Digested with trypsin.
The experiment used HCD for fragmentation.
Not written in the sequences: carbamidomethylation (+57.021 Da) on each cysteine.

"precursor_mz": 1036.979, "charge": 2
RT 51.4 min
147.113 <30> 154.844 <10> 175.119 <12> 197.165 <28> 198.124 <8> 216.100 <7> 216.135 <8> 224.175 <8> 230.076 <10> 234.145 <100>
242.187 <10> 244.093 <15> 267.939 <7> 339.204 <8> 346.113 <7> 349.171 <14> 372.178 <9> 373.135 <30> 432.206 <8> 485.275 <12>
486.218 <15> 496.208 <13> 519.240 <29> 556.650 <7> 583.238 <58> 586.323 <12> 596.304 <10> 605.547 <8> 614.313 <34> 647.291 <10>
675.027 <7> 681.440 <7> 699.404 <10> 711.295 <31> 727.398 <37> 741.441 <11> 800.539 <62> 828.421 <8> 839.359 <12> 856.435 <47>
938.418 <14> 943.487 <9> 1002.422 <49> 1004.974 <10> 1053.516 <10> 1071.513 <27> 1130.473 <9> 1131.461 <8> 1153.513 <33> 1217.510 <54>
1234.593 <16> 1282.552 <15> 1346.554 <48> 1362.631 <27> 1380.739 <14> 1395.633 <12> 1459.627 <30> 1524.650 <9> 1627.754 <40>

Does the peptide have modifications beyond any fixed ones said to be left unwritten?
Yes. Modification list: oxidation on M14.

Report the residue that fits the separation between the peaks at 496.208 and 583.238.
A difference of 87.030 is observed; it matches serine (S), residue mass 87.032.

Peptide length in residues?
Its length is 17 residues.

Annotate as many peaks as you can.
147.11 (y1), 234.15 (y2), 349.17 (y3), 496.21 (y4), 583.24 (y5), 711.30 (y6), 839.36 (y7), 1002.42 (y8), 1130.47 (y9), 1217.51 (y10), 1346.55 (y11), 1459.63 (y12), 242.19 (b2), 485.28 (b4), 614.31 (b5), 727.40 (b6), 856.44 (b7), 943.49 (b8), 1071.51 (b9), 1234.59 (b10), 1362.63 (b11), 216.14 (y2-H2O), 432.21 (y4-CH4SO), 519.24 (y5-CH4SO), 938.42 (y8-CH4SO), 1153.51 (y10-CH4SO), 1282.55 (y11-CH4SO), 1395.63 (y12-CH4SO), 224.18 (b2-H2O), 339.20 (b3-NH3), 596.30 (b5-H2O), 1053.52 (b9-H2O), 586.32 (a5), 699.40 (a6), 1004.97 (precursor-CH4SO^2), 216.10 (int(SQ)), 244.09 (int(NE)), 372.18 (int(EEL)), 373.14 (int(NEE)), 486.22 (int(INEE))

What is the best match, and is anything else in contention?
1. KINEELESQYQQSM(ox)DSK, 0.99

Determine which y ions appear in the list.
y1, y2, y3, y4, y5, y6, y7, y8, y9, y10, y11 and y12.